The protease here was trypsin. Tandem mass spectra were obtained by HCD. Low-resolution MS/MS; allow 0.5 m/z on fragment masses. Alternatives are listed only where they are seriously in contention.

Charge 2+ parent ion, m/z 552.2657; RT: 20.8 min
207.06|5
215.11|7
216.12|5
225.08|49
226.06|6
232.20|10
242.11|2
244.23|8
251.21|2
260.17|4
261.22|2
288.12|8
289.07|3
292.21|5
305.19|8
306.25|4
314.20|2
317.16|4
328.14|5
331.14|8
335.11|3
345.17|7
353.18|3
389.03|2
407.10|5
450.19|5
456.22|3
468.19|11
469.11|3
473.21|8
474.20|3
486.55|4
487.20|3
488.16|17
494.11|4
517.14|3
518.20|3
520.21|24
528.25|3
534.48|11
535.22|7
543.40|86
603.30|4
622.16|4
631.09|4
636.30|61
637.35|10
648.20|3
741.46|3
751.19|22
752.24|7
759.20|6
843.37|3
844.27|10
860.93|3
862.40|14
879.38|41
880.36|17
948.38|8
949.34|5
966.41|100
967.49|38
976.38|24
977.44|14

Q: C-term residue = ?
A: R, that is, arginine.

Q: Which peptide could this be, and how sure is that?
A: HSQDYQIGR
ID confidence: confident, 99%

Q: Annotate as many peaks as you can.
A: y2 232.20; y3 345.17; y4 473.21; y5 636.30; y6 751.19; y7 879.38; y8 966.41; b2 225.08; b3 353.18; b4 468.19; b6 759.20; y2-NH3 215.11; y3-NH3 328.14; y4-NH3 456.22; y7-NH3 862.40; y8-H2O 948.38; b2-H2O 207.06; b3-H2O 335.11; b4-H2O 450.19; prec-H2O++ 543.40; b4 isotope 469.11; y4 isotope 474.20; y5 isotope 637.35; y6 isotope 752.24; y7 isotope 880.36; y8 isotope 967.49

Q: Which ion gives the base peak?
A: For m/z 966.41, the assignment is y8: the last 8 residues (SQDYQIGR), charge 1+.

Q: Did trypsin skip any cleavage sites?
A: It has none.

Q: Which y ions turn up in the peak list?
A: y2, y3, y4, y5, y6, y7 and y8.

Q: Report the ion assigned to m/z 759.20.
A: The peak at m/z 759.20 is the ion b6, which here means the first 6 residues (HSQDYQ), charge 1+.